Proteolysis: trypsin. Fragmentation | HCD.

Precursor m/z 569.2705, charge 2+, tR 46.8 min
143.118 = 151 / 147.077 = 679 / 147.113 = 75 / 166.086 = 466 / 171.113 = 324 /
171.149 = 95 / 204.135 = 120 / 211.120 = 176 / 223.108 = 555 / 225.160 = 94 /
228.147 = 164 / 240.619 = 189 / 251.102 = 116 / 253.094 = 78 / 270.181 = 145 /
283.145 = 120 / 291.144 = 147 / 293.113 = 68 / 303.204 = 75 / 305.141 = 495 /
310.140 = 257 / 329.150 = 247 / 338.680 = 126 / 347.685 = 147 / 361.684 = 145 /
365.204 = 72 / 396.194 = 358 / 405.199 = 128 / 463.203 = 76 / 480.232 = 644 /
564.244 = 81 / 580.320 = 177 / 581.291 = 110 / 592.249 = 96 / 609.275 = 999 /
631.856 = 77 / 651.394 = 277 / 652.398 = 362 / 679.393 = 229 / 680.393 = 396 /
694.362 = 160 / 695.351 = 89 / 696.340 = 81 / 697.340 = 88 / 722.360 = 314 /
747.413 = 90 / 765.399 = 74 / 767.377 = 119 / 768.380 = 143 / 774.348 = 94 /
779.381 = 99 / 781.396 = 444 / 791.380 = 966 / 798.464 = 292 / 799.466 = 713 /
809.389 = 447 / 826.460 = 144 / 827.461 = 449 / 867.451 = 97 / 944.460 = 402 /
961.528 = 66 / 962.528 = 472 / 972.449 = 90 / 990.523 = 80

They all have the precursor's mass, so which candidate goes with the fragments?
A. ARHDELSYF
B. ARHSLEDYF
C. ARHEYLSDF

It's A: ARHDELSYF. The b and y ions that match come to 13 for A, 9 for B and 4 for C.

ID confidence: 0.99
Assigned peaks: y1 166.086, y2 329.150, b2 228.147, b3 365.204, b4 480.232, b4(2+) 240.619, b5 609.275, b5(2+) 305.141, b6 722.360, b6(2+) 361.684, b7 809.389, b7(2+) 405.199, b8 972.449, b2-NH3 211.120, b4-NH3 463.203, b5-NH3 592.249, b7-H2O 791.380, b7-H2O(2+) 396.194, a6 694.362, a7 781.396, a8 944.460